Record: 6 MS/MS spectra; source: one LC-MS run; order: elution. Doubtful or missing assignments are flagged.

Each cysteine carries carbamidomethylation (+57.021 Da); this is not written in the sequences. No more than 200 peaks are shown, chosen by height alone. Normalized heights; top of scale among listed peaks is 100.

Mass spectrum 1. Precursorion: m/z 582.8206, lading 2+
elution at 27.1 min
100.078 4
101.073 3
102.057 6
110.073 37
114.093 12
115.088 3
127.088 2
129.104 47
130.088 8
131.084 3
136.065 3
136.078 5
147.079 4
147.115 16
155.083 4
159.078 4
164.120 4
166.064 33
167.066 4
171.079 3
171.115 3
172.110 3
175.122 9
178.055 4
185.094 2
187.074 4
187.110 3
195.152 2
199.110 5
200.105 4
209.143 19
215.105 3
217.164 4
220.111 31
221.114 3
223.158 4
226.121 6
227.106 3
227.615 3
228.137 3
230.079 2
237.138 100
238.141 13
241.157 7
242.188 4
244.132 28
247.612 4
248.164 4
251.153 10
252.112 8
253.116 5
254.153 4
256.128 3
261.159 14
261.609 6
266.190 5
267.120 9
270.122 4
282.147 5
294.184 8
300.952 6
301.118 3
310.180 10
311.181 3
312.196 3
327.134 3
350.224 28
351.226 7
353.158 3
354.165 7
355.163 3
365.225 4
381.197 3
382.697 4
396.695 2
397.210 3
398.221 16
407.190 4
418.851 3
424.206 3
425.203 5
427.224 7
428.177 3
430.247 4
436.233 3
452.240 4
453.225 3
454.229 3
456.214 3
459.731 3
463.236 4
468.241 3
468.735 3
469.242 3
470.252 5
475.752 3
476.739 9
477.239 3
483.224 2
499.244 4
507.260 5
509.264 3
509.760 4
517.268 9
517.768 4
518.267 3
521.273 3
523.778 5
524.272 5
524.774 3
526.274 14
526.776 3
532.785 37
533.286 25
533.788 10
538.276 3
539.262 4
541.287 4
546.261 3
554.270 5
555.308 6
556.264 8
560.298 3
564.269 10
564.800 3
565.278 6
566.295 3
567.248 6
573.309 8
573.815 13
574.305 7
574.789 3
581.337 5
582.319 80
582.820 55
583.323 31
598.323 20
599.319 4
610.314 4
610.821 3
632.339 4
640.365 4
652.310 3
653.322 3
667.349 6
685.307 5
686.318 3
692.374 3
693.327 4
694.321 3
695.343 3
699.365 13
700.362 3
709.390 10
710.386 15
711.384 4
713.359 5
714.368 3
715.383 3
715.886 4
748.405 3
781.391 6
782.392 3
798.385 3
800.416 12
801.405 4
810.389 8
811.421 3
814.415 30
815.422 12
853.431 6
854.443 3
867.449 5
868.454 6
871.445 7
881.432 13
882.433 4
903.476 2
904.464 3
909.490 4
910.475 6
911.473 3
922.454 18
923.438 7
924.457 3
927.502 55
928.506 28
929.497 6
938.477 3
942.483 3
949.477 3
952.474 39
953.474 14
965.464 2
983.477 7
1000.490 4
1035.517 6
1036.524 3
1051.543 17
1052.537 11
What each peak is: 237.138 b2 | 582.319 p(2+) | 582.820 p(2+) iso1 | 927.502 y8 | 129.104 y1-H2O | 532.785 y9(2+) | 110.073 Imm-H | 583.323 p(2+) iso2 | 814.415 y7 | 928.506 y8 iso1 | 244.132 y2-NH3 | 350.224 b3 | 533.286 y9(2+) iso1 | 209.143 a2 | 398.221 y3 | 147.115 y1 | 261.159 y2 | 238.141 b2 iso1 | 573.815 p-H2O(2+) iso1 | 815.422 y7 iso1 | 533.788 y9(2+) iso2 | 573.309 p-H2O(2+) | 130.088 y1-NH3 | 351.226 b3 iso1 | 910.475 y8-NH3 | 523.778 y9-H2O(2+) | 524.272 y9-NH3(2+) | 909.490 y8-H2O | 452.240 b8(2+) | 1000.490 b9-NH3 | 748.405 b7-H2O | 509.264 b9(2+) | 566.295 b5 | 524.774 y9-NH3(2+) iso1 | 381.197 y3-NH3 | 911.473 y8-NH3 iso1 | 903.476 b8
Proposed sequence: VHLTDSIHNK isolated at M+1 (near certain)
Monoisotopic mass: 1162.6095 Da

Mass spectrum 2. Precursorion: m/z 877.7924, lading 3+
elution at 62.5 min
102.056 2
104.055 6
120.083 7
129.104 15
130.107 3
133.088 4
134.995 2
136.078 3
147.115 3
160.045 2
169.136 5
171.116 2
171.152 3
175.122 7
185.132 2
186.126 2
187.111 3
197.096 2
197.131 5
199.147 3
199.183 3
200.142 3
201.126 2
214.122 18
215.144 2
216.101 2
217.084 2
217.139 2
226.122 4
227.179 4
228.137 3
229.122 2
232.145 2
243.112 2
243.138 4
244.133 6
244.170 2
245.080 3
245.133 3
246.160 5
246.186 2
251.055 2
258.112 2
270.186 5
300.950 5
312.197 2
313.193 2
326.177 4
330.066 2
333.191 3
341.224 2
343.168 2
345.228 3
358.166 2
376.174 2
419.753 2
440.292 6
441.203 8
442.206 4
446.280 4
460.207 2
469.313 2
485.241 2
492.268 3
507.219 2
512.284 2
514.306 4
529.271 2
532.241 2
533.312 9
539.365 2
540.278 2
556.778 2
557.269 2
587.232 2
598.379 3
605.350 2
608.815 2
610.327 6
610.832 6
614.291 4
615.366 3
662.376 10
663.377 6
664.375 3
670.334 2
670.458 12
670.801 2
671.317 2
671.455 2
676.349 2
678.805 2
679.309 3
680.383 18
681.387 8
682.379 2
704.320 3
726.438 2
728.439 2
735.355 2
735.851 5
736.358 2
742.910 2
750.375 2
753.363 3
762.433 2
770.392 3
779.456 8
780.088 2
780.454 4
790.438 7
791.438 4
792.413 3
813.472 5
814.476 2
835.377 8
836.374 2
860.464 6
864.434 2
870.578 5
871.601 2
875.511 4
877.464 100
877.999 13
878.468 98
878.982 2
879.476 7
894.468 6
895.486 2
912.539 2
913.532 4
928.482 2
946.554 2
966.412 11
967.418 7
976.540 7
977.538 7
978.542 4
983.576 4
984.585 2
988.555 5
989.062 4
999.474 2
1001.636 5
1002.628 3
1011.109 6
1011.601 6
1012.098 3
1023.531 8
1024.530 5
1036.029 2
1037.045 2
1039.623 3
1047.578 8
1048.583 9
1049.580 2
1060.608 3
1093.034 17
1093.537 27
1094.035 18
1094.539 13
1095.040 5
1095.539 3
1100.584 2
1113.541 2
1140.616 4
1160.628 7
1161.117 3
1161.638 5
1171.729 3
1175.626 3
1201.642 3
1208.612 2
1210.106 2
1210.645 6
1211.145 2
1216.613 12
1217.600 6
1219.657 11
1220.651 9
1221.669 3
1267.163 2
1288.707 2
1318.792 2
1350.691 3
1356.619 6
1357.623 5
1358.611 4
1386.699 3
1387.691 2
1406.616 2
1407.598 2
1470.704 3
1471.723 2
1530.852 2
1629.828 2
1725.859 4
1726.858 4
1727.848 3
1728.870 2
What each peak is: 662.376 y6 | 1048.583 y10 iso1 | 1047.578 y10 | 175.122 y1 | 976.540 y9 | 790.438 y7 | 977.538 y9 iso1 | 104.055 Imm-M | 663.377 y6 iso1 | 1356.619 b12 | 1357.623 b12 iso1 | 813.472 y8-CH4SO | 246.160 y2 | 614.291 b5 | 243.138 b2 | 791.438 y7 iso1 | 978.542 y9 iso2 | 983.576 y10-CH4SO | 598.379 y6-CH4SO | 492.268 y4 | 345.228 y3 | 664.375 y6 iso2 | 984.585 y10-CH4SO iso1 | 1049.580 y10 iso2 | 814.476 y8-CH4SO iso1 | 912.539 y9-CH4SO | 102.056 Imm-E | 215.144 a2 | 485.241 b4 | 726.438 y7-CH4SO | 605.350 y5
Proposed sequence: IENQEGVDNIDEILAVSQGLM(ox)VAR isolated at M+2 (very likely)
Monoisotopic mass: 2628.3065 Da

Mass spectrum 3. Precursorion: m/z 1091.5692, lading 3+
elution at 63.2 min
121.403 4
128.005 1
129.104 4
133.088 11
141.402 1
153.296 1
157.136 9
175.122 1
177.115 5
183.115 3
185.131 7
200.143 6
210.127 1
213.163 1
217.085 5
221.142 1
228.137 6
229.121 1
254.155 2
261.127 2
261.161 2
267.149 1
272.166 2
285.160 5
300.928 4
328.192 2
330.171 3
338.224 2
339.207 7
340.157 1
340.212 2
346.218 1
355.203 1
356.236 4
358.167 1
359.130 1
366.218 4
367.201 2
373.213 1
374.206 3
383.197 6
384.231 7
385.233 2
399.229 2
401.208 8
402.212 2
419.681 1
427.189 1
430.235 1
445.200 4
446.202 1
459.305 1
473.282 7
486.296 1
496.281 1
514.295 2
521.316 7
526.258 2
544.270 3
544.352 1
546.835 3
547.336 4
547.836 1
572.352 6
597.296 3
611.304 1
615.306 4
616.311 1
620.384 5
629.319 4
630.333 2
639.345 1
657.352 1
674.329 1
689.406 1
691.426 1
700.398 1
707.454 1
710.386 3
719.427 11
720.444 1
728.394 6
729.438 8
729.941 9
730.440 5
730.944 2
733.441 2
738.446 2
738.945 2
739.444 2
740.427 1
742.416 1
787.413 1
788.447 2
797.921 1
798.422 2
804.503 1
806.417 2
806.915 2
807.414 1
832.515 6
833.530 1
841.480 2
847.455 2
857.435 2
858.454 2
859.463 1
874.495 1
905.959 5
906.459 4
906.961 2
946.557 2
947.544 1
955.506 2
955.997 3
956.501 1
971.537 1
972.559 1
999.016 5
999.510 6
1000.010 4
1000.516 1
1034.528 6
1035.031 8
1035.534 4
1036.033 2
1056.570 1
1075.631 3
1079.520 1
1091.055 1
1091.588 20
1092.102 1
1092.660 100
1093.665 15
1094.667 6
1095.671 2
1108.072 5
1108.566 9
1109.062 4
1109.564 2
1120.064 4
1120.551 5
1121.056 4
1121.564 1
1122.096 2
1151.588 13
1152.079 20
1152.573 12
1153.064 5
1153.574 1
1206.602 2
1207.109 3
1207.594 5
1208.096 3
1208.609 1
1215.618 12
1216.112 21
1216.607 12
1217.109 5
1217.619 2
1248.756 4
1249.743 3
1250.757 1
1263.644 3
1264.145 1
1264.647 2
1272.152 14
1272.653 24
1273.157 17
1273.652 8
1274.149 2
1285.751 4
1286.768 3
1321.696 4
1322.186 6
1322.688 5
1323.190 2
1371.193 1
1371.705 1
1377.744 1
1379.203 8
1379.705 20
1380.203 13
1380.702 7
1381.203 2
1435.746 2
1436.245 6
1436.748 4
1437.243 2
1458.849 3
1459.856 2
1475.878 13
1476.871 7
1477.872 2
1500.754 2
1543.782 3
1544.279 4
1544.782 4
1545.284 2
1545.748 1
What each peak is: 1272.653 y22(2+) iso1 | 1216.112 y21(2+) iso1 | 1379.705 y24(2+) iso1 | 1273.157 y22(2+) iso2 | 1272.152 y22(2+) | 1380.203 y24(2+) iso2 | 1151.588 y20(2+) | 1215.618 y21(2+) | 1216.607 y21(2+) iso2 | 1108.566 y19(2+) iso1 | 157.136 a2 | 1273.652 y22(2+) iso3 | 401.208 b4 | 1379.203 y24(2+) | 1035.031 y18(2+) iso1 | 1380.702 y24(2+) iso3 | 185.131 b2 | 999.510 y17(2+) iso1 | 1034.528 y18(2+) | 1436.245 y25(2+) iso1 | 383.197 b4-H2O | 1322.186 y23(2+) iso1 | 728.394 b7 | 1108.072 y19(2+) | 1217.109 y21(2+) iso3 | 999.016 y17(2+) | 1322.688 y23(2+) iso2 | 905.959 y15(2+) | 1544.279 y27(2+) iso1 | 1109.062 y19(2+) iso2 | 445.200 SEID internal | 629.319 b6 | 906.459 y15(2+) iso1 | 1000.010 y17(2+) iso2 | 1544.782 y27(2+) iso2 | 1436.748 y25(2+) iso2 | 1321.696 y23(2+) | 1035.534 y18(2+) iso2 | 330.171 ISE internal | 710.386 b7-H2O | 1207.109 y21-NH3(2+) | 1263.644 y22-NH3(2+) | 1543.782 y27(2+) | 1323.190 y23(2+) iso3 | 1437.243 y25(2+) iso3 | 1264.647 y22-NH3(2+) iso2 | 906.961 y15(2+) iso2 | 272.166 b3 | 1435.746 y25(2+) | 847.455 y7 | 841.480 b8 | 1109.564 y19(2+) iso3 | 514.295 b5 | 798.422 y13(2+) iso1 | 1545.284 y27(2+) iso3 | 402.212 b4 iso1 | 254.155 b3-H2O | 328.192 IDV internal | 1036.033 y18(2+) iso3 | 1206.602 y21-H2O(2+) | 797.921 y13(2+) | 175.122 y1 | 373.213 a4 | 1264.145 y22-NH3(2+) iso1 | 1000.516 y26(3+) | 340.157 EID-H2O internal | 1056.570 b10 | 358.167 EID internal | 700.398 a7 | 486.296 a5 | 446.202 SEID internal iso1 | 496.281 b5-H2O
Proposed sequence: AISEIDVLQSFASVSESQQFTRPIFSNNR isolated at M+2 (very likely)
Monoisotopic mass: 3269.6317 Da

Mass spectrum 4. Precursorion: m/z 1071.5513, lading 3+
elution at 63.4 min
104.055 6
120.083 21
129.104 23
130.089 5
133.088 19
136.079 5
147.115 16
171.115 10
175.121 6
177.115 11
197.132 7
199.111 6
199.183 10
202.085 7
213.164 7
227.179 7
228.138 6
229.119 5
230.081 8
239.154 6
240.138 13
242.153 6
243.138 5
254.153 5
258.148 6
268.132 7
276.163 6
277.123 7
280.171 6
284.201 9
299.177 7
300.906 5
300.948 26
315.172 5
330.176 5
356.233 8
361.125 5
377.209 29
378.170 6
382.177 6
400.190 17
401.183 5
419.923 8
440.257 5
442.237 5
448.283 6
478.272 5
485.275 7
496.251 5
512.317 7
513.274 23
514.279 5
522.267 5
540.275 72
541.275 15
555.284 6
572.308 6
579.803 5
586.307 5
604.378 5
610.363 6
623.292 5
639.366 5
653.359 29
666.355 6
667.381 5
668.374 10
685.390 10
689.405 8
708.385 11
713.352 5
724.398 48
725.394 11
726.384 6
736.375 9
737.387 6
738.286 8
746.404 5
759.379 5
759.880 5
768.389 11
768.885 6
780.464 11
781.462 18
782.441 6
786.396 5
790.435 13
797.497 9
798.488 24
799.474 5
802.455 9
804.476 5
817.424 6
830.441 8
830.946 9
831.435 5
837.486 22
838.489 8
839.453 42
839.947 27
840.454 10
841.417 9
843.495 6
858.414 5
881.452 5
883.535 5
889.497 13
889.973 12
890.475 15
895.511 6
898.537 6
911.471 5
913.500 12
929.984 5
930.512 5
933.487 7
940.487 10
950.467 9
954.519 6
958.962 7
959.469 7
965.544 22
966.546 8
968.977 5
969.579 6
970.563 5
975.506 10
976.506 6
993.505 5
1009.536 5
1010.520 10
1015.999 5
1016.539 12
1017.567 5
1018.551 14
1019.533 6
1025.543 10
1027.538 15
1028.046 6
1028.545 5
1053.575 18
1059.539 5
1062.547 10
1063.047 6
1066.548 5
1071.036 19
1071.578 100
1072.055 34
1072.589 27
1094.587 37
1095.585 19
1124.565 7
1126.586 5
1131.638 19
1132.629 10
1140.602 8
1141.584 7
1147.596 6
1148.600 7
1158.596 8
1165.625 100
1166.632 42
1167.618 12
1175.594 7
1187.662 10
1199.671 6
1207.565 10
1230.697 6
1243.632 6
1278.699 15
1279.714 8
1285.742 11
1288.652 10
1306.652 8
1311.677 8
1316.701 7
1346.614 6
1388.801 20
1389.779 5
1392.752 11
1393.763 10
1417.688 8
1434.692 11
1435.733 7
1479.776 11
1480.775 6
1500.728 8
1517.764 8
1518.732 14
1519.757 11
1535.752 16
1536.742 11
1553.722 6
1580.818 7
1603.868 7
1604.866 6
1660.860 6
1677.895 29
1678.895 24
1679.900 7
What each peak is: 1165.625 y10 | 540.275 y4 | 724.398 y6 | 1166.632 y10 iso1 | 839.453 y15(2+) | 1094.587 y9 | 1677.895 y15 | 377.209 y3 | 653.359 y5 | 1678.895 y15 iso1 | 798.488 b7 | 513.274 PTSNI internal | 129.104 y1-H2O | 837.486 y7 | 965.544 y8 | 120.083 Imm-F | 1095.585 y9 iso1 | 781.462 b7-NH3 | 400.190 PTSN internal | 1535.752 b13 | 147.115 y1 | 890.475 y16(2+) iso1 | 1278.699 y11 | 1027.538 b9 | 541.275 y4 iso1 | 1518.732 b13-NH3 | 240.138 b2-NH3 | 913.500 b8 | 889.973 y16(2+) | 1434.692 b12 | 1392.752 y12 | 780.464 b7-H2O | 1479.776 y13 | 768.389 b13(2+) | 685.390 b6 | 199.183 LL-CO internal | 668.374 b6-NH3 | 1010.520 b9-NH3 | 171.115 TP-CO internal | 1393.763 y12 iso1 | 1288.652 b11-NH3 | 830.946 y15-NH3(2+) | 838.489 y7 iso1 | 1517.764 b13-H2O | 966.546 y8 iso1 | 230.081 N(deam)N internal | 830.441 y15-H2O(2+) | 1158.596 b10 | 356.233 b3 | 1417.688 b12-NH3 | 1140.602 b10-H2O | 202.085 SN internal | 1148.600 y10-NH3 | 1141.584 b10-NH3 | 1580.818 y14 | 299.177 NIA internal | 227.179 LL internal | 958.962 b17-H2O(2+) | 1124.565 b20(2+) | 1679.900 y15 iso2 | 277.123 FE internal | 959.469 b17-H2O(2+) iso1 | 1660.860 y15-NH3 | 768.885 b13(2+) iso1 | 572.308 b5 | 199.111 TP internal | 239.154 b2-H2O | 1480.775 y13 iso1 | 1019.533 y18-NH3(2+) | 104.055 Imm-M | 555.284 b5-NH3 | 242.153 QI internal | 1147.596 y10-H2O | 378.170 FET internal | 258.148 y2-H2O | 276.163 y2 | 895.511 b8-H2O | 228.138 NI internal | 667.381 b6-H2O | 759.379 b13-H2O(2+) | 1028.545 b9 iso1 | 315.172 SNI internal | 514.279 PTSNI internal iso1 | 1015.999 b18-NH3(2+) | 759.880 b13-H2O(2+) iso1 | 229.119 DL internal | 442.237 IAEQ internal | 130.089 y1-NH3 | 136.079 Imm-Y | 858.414 b15-H2O(2+) | 1009.536 b9-H2O | 522.267 y4-H2O | 579.803 b10(2+) | 440.257 b4-NH3 | 361.125 N(deam)NM internal | 881.452 y16-NH3(2+)
Proposed sequence: QKVTDLLN(deam)NMFETPTSNIAEQIAIYTEK (likely); QKVTDLLNN(deam)MFETPTSNIAEQIAIYTEK (long shot)
The peaks do not settle the modification site.

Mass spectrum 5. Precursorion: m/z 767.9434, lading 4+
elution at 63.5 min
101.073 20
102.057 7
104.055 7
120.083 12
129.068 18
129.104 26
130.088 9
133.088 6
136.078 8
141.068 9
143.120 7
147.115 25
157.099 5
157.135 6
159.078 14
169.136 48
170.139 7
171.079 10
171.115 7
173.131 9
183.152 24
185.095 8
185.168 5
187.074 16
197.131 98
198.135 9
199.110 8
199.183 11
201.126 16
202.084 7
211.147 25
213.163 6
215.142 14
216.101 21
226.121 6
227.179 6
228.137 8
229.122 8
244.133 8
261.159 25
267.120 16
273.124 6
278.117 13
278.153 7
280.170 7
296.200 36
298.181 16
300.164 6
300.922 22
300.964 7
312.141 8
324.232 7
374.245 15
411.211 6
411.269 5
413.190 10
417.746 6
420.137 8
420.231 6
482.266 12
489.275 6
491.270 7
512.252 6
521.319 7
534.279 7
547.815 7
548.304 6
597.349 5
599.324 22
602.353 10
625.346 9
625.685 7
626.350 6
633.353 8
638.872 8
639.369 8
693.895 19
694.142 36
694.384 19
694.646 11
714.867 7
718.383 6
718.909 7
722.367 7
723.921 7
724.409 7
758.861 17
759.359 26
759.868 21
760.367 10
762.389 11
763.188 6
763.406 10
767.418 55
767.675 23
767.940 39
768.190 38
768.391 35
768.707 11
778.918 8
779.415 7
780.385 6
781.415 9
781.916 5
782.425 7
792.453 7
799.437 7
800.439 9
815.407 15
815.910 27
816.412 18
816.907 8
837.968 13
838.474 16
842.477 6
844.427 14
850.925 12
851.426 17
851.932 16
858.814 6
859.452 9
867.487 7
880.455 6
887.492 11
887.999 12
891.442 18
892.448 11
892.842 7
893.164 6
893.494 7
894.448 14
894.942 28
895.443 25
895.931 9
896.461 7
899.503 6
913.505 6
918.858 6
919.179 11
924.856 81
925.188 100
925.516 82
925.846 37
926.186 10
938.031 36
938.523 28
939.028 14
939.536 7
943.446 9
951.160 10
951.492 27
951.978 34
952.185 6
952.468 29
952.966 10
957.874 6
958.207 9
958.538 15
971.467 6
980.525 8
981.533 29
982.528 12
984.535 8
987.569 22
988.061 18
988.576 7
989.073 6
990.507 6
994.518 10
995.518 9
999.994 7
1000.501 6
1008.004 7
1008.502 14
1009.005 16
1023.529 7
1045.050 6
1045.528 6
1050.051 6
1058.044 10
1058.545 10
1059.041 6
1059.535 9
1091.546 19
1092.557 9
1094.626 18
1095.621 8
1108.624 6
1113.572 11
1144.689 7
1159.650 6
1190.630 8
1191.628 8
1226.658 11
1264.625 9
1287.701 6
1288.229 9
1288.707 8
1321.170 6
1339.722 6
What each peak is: 925.188 y26(3+) iso1 | 197.131 b2 | 925.516 y26(3+) iso2 | 924.856 y26(3+) | 169.136 a2 | 925.846 y26(3+) iso3 | 938.031 y17(2+) | 296.200 b3 | 694.142 y26(4+) iso1 | 981.533 b10 | 129.104 y1-H2O | 147.115 y1 | 987.569 y18(2+) | 1091.546 y10 | 693.895 y26(4+) | 1094.626 b11 | 891.442 y8 | 838.474 y15(2+) iso1 | 298.181 VPT internal | 958.538 y27(3+) iso2 | 837.968 y15(2+) | 982.528 b10 iso1 | 887.999 y16(2+) iso1 | 887.492 y16(2+) | 762.389 y7 | 892.448 y8 iso1 | 130.088 y1-NH3 | 781.415 y14(2+) | 1092.557 y10 iso1 | 198.135 b2 iso1 | 958.207 y27(3+) iso1 | 1191.628 y11 iso1 | 1095.621 b11 iso1 | 633.353 y6 | 1190.630 y11 | 723.921 y13(2+) | 102.057 Imm-E | 104.055 Imm-M | 278.153 y2 | 1144.689 b22-H2O(2+) | 280.170 VPT-H2O internal | 534.279 y5 | 170.139 a2 iso1 | 957.874 y27(3+) | 763.188 p-H2O(4+) | 1108.624 y20(2+) | 858.814 y24(3+) | 990.507 y9 | 420.231 y4 | 1287.701 y24(2+) | 781.916 y14(2+) iso1
Proposed sequence: VPVPTGSLTELVTVLDKKVTVEEVNAAMK isolated at M+1 (very likely)
Monoisotopic mass: 3066.6886 Da

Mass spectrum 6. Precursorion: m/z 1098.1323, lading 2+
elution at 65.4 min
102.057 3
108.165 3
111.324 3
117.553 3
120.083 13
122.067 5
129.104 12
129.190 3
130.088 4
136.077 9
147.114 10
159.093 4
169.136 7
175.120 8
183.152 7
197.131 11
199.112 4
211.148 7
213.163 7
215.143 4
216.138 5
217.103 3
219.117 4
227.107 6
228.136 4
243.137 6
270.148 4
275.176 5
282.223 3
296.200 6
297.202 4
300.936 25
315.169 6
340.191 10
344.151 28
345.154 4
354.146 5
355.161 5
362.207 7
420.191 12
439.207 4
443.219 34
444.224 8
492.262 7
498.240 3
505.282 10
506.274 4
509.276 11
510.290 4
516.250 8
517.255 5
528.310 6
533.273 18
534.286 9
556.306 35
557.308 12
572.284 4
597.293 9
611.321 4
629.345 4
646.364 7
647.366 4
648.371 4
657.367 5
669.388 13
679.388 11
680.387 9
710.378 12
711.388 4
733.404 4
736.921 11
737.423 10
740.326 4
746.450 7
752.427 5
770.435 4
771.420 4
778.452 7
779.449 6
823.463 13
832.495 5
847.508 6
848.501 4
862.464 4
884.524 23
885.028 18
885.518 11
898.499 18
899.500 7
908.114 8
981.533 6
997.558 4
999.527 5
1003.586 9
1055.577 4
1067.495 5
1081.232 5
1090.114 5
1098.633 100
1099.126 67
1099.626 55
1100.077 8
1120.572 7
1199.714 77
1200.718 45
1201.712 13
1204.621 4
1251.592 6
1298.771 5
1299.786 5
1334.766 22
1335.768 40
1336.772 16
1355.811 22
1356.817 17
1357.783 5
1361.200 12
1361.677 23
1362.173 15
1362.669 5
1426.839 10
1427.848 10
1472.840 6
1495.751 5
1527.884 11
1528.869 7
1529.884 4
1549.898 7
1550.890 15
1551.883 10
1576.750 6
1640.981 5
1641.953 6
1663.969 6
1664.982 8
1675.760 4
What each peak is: 1334.766 y13 | 533.273 b5 | 823.463 y16-NH3(2+) | 120.083 Imm-F | 420.191 b4 | 129.104 y1-H2O | 679.388 y7 | 509.276 y5 | 505.282 a5 | 147.114 y1 | 680.387 y7 iso1 | 516.250 b5-NH3 | 362.207 y4 | 778.452 y8 | 646.364 b6 | 1549.898 y15 | 779.449 y8 iso1 | 275.176 y3 | 517.255 b5-NH3 iso1 | 629.345 b6-NH3 | 219.117 b2 | 647.366 b6 iso1 | 130.088 y1-NH3 | 733.404 b7
Proposed sequence: FASNIISKPVNFVVGIFSGAK (near certain)
Monoisotopic mass: 2194.2150 Da

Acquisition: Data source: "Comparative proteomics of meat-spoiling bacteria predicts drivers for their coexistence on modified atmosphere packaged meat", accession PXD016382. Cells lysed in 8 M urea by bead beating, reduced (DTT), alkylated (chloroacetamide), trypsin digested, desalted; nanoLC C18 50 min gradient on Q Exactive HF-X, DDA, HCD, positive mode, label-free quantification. Experimental condition: material: bacterial cells; medium: meat simulation medium; time: exponential growth phase. The enzyme used for digestion was trypsin. The fragmentation method was HCD, and the measurements were made on Q Exactive HF-X.